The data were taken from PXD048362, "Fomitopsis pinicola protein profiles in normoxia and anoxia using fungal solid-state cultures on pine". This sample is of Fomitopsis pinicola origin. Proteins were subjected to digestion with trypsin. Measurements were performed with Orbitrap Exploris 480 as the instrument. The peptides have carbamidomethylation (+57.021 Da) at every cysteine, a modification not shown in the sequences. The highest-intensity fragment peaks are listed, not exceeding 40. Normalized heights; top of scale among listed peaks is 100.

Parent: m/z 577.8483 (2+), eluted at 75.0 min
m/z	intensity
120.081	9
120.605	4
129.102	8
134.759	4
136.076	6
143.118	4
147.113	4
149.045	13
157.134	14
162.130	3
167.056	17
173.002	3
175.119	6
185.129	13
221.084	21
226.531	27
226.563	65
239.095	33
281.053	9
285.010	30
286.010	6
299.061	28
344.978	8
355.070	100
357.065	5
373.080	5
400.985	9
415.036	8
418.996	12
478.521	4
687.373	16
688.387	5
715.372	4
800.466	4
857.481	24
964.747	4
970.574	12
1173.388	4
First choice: ALLGIGDNLIR [almost certain, 99%]
Mods: none
Elemental formula: C51H91N15O15
Calculated mass: 1153.6819 Da
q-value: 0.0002
Source protein: cystathionine gamma-lyase (FOMPIDRAFT_1026536, S8DQI6)
Residues: 399-409
Order not fixed by the main ion series: A1-L2, G6-I10
Annotated peaks: y8 857.481, y6 687.373, a2 157.134, b2 185.129, y9 970.574, y1 175.119, y7 800.466